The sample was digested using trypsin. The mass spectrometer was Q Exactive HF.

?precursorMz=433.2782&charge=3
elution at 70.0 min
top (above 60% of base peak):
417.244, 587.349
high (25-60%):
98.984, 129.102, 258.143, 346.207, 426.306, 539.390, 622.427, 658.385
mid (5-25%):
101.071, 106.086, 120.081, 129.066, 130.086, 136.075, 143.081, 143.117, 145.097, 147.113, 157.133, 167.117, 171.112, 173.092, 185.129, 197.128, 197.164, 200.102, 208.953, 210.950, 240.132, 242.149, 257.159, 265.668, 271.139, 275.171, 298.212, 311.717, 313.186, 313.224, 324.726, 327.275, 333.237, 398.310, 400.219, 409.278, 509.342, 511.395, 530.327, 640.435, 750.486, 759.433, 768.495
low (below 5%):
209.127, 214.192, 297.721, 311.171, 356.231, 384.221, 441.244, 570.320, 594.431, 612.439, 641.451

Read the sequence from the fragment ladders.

Neutral mass 1296.813 Da (precursor m/z 433.2782, 3+).

y fragments, read from the C-terminus, starting with one water and one proton (19.018):
y1 147.113: +128.095 = K
y2 275.171: +128.058 = Q
y3 346.207: +71.036 = A
y4 417.244: +71.037 = A
y5 530.327: +113.083 = L/I
y6 587.349: +57.022 = G
y7 658.385: +71.036 = A
y8 759.433: +101.048 = T
From the end of the y ladder to the whole peptide (MH+): 538.39 = a gap that this step does not resolve

b ladder, starting at 1.007 for a proton, read from the N-terminus:
b(n) 313.224: +312.217 = perhaps R + R
b(n) 426.306: +113.082 = L/I
b(n) 539.390: +113.084 = L/I
b(n) 640.435: +101.045 = T
b(n) 768.495: +128.060 = a gap, perhaps Q, or A + G

The steps fix <312.217>LLTAGLAAQK, where a mass stands for residues that they leave open. Each L may be isoleucine.

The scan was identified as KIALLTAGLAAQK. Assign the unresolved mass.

312.217 Da is KIA, whose residues add up to 312.216.
The peptide's calculated mass is 1296.813 Da.

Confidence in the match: very high
Fragment assignments: y(1) = 147.113, y(2) = 275.171, y(3) = 346.207, y(4) = 417.244, y(4)++ = 209.127, y(5) = 530.327, y(5)++ = 265.668, y(6) = 587.349, y(7) = 658.385, y(8) = 759.433, b(3) = 313.224, b(4) = 426.306, b(5) = 539.390, b(6) = 640.435, b(8) = 768.495, y(1)-H2O = 129.102, y(1)-NH3 = 130.086, y(2)-H2O = 257.159, y(2)-NH3 = 258.143, y(4)-NH3 = 400.219, y(6)-NH3 = 570.320, b(4)-NH3 = 409.278, b(6)-H2O = 622.427, b(6)-H2O++ = 311.717, b(8)-H2O = 750.486, a(2) = 214.192, a(4) = 398.310, a(5) = 511.395, a(6) = 612.439, internal-AG = 129.066, internal-AA = 143.081, internal-GL-CO = 143.117, internal-TA-CO = 145.097, internal-IA-CO = 157.133, internal-GL = 171.112, internal-TA = 173.092, internal-IA = 185.129, internal-AQ = 200.102, internal-AGL = 242.149, internal-AAQ = 271.139, internal-IAL = 298.212, internal-AGLA = 313.186, internal-LAAQ = 384.221, imm. Q = 101.071